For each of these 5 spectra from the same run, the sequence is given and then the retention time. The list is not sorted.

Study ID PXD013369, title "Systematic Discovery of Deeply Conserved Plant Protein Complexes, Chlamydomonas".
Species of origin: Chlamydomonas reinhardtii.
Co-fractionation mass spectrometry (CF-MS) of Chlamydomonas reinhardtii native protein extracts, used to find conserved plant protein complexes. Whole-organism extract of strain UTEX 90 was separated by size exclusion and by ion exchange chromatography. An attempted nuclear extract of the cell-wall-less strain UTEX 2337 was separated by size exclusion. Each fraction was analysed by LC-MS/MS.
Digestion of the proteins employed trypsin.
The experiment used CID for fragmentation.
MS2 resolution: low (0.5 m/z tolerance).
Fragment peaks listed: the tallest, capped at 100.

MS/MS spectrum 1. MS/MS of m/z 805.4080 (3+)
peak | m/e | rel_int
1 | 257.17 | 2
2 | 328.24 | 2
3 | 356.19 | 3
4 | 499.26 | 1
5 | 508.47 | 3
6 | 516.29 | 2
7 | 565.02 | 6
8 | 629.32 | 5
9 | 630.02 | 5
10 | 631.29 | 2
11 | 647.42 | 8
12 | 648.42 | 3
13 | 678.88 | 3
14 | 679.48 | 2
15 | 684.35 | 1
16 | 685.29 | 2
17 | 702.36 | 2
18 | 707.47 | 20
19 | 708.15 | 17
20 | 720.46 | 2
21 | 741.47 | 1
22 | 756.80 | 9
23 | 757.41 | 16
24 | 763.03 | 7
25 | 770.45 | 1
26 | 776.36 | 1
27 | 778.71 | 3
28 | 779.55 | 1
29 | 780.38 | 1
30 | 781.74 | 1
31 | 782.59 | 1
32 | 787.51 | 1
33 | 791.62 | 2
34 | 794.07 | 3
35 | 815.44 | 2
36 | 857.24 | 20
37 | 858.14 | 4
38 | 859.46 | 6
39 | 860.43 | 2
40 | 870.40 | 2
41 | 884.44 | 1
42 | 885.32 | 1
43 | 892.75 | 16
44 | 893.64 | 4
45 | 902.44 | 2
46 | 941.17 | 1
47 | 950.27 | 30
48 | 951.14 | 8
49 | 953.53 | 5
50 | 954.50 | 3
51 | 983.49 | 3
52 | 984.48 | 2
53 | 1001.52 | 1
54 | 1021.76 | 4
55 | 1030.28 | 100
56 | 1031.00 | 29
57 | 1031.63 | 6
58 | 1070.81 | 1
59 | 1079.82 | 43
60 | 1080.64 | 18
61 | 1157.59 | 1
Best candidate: AGQVC(+57.02)DALSVGVELRPDGSVASAR (secure, 99%)
Matched peaks: b4 356.19, y10^2 508.47, y11^2 565.02, b6 631.29, y7 647.42, y7 isotope 648.42, y13^2 678.88, b7 702.36, y14^2 707.47, y15^2 or y22-H2O^3 756.80, b15^2 778.71, y16-H2O^2 791.62, y17^2 857.24, y9 859.46, y9 isotope 860.43, y18^2 892.75, y19^2 950.27, b10-H2O 983.49, y20^2 1030.28, y21^2 1079.82
tR = 46.8 min

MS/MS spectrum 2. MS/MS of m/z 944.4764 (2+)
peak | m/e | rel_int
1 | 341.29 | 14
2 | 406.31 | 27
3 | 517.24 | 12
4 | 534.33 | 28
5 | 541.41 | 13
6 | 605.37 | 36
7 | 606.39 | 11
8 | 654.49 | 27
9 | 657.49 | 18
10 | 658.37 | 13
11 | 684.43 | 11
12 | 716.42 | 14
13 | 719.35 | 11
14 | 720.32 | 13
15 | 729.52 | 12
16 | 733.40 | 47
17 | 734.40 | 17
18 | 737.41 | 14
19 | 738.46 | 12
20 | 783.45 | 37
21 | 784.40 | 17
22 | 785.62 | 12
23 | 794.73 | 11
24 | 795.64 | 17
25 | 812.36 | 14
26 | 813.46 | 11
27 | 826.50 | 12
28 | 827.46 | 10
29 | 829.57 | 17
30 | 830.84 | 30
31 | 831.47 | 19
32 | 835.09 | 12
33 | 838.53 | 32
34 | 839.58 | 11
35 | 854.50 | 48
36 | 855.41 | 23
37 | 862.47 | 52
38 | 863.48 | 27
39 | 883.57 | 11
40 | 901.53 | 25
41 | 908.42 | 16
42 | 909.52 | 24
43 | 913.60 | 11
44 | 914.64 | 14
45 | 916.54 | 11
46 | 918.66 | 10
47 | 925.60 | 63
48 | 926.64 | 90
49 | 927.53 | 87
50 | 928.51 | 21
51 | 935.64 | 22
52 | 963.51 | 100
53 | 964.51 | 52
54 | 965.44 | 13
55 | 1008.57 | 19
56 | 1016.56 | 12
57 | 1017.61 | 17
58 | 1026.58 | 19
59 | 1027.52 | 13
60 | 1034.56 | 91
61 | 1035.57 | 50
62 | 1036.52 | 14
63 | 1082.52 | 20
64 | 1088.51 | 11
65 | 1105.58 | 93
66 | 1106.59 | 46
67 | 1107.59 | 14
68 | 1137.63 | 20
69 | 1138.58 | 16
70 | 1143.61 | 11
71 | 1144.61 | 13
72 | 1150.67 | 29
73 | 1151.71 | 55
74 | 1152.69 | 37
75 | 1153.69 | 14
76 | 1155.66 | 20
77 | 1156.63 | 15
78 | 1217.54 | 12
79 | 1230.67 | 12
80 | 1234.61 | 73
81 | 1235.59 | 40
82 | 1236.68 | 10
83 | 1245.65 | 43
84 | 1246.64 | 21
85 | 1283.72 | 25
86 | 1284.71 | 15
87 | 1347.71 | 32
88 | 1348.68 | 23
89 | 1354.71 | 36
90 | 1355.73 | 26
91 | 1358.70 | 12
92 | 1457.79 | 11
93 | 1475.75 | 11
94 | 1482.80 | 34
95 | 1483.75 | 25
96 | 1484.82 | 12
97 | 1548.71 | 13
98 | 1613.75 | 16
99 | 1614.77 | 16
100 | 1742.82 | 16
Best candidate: VLAEQLEAATEQAQMQK (secure, 99%)
Matched peaks: y3 406.31, y4 534.33, b5 541.41, y5 605.37, y5 isotope 606.39, b6 654.49, y6-NH3 716.42, y6 733.40, y6 isotope 734.40, b7 783.45, b7 isotope 784.40, a8 826.50, y15^2 838.53, b8 854.50, b8 isotope 855.41, y7 862.47, y7 isotope 863.48, b9 925.60, prec-H2O^2 935.64, y8 963.51, y8 isotope 964.51, b10-H2O 1008.57, y9-H2O 1016.56, b10 1026.58, b10 isotope 1027.52, y9 1034.56, y9 isotope 1035.57, y10-NH3 1088.51, y10 1105.58, y10 isotope 1106.59, b11-H2O 1137.63, b11 1155.66, b11 isotope 1156.63, y11 1234.61, y11 isotope 1235.59, b12 1283.72, b12 isotope 1284.71, y12 1347.71, y12 isotope 1348.68, b13 1354.71, b13 isotope 1355.73, y13-H2O 1457.79, y13 1475.75, b14 1482.80, b14 isotope 1483.75, b15 1613.75, b15 isotope 1614.77
tR = 46.3 min

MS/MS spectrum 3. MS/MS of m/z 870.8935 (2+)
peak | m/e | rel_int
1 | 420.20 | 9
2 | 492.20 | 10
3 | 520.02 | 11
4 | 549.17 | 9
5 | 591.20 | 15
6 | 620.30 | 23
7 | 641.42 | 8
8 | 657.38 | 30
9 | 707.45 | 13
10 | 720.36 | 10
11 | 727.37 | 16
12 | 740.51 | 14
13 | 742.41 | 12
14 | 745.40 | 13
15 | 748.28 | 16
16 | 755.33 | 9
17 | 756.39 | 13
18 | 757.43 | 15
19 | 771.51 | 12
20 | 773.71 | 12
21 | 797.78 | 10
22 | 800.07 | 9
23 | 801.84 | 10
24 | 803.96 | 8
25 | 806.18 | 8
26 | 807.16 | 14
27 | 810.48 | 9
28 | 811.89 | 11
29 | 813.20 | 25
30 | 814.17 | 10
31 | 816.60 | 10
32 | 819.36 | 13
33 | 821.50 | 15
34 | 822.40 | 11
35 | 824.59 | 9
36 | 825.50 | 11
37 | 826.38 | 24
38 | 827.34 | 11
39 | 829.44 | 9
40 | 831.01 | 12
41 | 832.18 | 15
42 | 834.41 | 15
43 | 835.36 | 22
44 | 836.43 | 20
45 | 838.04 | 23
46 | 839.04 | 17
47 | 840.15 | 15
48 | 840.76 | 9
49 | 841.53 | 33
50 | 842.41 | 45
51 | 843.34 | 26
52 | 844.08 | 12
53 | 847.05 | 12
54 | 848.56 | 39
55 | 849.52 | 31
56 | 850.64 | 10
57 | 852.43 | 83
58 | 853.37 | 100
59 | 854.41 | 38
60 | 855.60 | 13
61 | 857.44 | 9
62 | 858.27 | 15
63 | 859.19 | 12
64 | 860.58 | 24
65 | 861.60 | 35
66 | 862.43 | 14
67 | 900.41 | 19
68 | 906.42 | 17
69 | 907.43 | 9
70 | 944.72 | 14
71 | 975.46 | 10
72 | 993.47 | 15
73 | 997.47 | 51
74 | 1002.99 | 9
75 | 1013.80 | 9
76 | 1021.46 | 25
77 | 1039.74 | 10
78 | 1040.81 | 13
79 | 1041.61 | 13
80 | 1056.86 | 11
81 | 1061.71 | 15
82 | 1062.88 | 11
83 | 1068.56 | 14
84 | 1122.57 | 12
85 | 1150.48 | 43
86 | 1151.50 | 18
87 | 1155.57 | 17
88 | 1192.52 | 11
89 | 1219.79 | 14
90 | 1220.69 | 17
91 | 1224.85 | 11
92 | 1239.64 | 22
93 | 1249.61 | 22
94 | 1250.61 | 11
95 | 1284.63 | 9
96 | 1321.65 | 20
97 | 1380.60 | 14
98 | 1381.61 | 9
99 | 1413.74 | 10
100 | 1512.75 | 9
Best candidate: GGFVMVEDSAQAEGDTK (secure, 99%)
Matched peaks: y4 420.20, b5 492.20, y5 549.17, b6 591.20, y6 620.30, b7 720.36, y14^2 740.51, y7 748.28, y8 819.36, b8 835.36, y16^2 842.41, prec-H2O^2 861.60, y9 906.42, y9 isotope 907.43, b10-H2O 975.46, b10 993.47, y10 1021.46, y11 1150.48, y11 isotope 1151.50, b12 1192.52, y12 1249.61, y12 isotope 1250.61, b13 1321.65, y13 1380.60, y13 isotope 1381.61
tR = 39.0 min

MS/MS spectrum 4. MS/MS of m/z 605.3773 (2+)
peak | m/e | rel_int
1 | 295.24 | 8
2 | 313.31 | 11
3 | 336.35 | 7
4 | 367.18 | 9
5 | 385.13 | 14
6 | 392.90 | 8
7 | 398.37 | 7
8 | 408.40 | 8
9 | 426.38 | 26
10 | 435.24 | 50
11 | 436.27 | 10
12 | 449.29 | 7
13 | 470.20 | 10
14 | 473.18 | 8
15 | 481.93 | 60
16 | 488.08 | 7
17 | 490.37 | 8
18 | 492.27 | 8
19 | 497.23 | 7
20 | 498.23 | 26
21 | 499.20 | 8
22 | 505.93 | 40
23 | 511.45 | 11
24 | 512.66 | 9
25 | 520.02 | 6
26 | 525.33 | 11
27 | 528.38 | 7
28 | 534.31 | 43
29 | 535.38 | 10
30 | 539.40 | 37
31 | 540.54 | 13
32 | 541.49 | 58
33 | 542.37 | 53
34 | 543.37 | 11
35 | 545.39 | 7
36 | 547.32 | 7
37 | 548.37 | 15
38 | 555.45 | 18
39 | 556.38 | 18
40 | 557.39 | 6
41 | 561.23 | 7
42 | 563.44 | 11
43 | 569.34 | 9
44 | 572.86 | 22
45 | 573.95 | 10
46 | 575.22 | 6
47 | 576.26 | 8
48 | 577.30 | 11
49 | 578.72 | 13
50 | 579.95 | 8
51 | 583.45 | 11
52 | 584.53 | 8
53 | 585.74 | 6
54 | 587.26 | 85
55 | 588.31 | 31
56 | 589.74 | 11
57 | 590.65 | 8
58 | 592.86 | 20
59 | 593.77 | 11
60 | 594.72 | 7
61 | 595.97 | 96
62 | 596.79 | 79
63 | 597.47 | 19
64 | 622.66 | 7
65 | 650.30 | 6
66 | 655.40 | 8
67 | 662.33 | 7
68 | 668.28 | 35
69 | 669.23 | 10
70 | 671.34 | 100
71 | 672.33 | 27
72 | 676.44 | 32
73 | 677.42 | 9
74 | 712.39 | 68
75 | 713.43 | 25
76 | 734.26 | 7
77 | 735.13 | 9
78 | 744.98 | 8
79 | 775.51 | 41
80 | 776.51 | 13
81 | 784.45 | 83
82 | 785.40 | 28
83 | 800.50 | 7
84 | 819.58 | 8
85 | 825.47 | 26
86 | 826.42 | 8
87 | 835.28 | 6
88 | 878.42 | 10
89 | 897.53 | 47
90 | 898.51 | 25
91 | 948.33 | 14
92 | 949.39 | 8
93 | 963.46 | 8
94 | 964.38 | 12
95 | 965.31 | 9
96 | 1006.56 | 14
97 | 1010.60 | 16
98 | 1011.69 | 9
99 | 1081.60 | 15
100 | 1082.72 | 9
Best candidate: KAIIIHVPYR (secure, 99%)
Matched peaks: b3-H2O 295.24, b3 313.31, y5^2 336.35, y6^2 392.90, a4 398.37, b4-H2O 408.40, b4 426.38, y3 435.24, y3 isotope 436.27, y7^2 449.29, y8^2 505.93, y4 534.31, y4 isotope 535.38, b5 539.40, b5 isotope 540.54, y9^2 541.49, y5 671.34, y5 isotope 672.33, b6 676.44, b6 isotope 677.42, b7 775.51, b7 isotope 776.51, y6 784.45, y6 isotope 785.40, y7 897.53, y7 isotope 898.51, y8 1010.60, y8 isotope 1011.69, y9 1081.60, y9 isotope 1082.72
tR = 26.1 min

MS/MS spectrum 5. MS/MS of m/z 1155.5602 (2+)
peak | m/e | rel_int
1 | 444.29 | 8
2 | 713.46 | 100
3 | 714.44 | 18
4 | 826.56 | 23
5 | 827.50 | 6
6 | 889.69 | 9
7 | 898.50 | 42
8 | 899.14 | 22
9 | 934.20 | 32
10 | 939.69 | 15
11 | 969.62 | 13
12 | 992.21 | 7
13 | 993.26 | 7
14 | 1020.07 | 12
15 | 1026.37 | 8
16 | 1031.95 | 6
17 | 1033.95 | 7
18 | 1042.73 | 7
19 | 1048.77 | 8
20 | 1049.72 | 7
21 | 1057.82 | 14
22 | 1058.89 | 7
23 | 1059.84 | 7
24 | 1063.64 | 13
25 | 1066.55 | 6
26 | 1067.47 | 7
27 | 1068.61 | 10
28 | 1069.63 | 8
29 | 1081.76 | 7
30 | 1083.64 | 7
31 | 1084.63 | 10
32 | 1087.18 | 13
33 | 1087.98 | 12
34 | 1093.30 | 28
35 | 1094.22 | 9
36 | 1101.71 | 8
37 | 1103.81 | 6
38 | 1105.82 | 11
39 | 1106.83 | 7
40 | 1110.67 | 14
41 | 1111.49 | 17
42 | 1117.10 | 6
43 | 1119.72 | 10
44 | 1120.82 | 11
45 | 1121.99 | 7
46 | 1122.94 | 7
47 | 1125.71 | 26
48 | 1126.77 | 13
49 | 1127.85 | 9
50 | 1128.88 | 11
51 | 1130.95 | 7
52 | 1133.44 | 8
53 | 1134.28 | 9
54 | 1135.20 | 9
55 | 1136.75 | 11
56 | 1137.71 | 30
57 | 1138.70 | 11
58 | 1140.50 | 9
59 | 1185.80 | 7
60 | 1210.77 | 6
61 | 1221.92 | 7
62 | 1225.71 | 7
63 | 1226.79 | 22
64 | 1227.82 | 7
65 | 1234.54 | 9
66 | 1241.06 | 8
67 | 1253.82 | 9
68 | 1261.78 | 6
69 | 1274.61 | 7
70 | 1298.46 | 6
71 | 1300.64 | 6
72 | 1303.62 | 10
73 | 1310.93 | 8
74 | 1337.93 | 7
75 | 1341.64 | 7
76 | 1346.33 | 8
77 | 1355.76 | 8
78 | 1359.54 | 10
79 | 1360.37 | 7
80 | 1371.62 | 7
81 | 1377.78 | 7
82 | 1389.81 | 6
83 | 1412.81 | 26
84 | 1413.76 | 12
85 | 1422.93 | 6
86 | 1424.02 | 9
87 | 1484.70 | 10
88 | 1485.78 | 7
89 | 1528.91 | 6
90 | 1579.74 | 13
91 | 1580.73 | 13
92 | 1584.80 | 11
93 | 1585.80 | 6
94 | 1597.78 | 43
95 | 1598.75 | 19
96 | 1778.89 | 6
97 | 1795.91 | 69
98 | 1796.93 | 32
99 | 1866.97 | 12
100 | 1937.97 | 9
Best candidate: WWAAPNGDGETGELLPLQEAR (secure, 99%)
Matched peaks: b3 444.29, y6 713.46, y6 isotope 714.44, y7 826.56, y7 isotope 827.50, y17-H2O^2 889.69, b8 898.50, y18^2 934.20, y8 939.69, y19^2 969.62, b10-H2O 1066.55, b10-NH3 1067.47, y9 1068.61, y9 isotope 1069.63, b10 1084.63, y10 1125.71, y10 isotope 1126.77, b12-NH3 1225.71, y11 1226.79, y11 isotope 1227.82, y12 1355.76, b13 1371.62, y13 1412.81, y13 isotope 1413.76, b14 1484.70, b14 isotope 1485.78, b15-H2O 1579.74, y15 1584.80, y15 isotope 1585.80, b15 1597.78, b15 isotope 1598.75, y17-NH3 1778.89, y17 1795.91, y17 isotope 1796.93, y18 1866.97, y19 1937.97
tR = 54.4 min